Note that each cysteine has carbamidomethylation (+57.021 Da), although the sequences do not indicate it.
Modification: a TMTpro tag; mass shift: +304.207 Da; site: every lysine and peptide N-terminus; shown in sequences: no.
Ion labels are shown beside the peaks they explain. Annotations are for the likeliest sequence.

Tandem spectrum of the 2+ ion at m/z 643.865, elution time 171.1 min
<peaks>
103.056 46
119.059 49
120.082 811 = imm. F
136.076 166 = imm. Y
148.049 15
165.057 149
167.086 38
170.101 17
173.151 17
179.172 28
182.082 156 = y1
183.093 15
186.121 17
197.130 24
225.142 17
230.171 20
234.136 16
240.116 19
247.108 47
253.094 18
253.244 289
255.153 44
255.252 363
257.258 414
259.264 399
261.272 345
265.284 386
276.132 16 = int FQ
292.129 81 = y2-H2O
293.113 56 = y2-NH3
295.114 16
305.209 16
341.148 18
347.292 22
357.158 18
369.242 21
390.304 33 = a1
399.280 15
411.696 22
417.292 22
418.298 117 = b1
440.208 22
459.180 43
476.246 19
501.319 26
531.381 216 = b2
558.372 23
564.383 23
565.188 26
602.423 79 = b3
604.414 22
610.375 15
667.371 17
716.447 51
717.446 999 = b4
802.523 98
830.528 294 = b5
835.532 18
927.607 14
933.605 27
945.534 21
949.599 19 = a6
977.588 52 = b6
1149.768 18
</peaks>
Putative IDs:
  IIADIFQY - 0.99
Chemical formula: C56[13C]7H96N10[15N]2O16 | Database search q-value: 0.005 | Termini: one end was not made by the enzyme | Order taken from the database: none

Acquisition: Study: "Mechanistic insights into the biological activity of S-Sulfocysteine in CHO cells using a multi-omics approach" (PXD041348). The sample under study is from Cricetulus griseus. Sample conditions: run type: fraction series; strain: CHO-K1 GS; material: cells; extract: tryptic peptides, high pH reversed-phase fraction; fraction: fraction 3. The digest was prepared with trypsin. Source instrument: timsTOF Pro.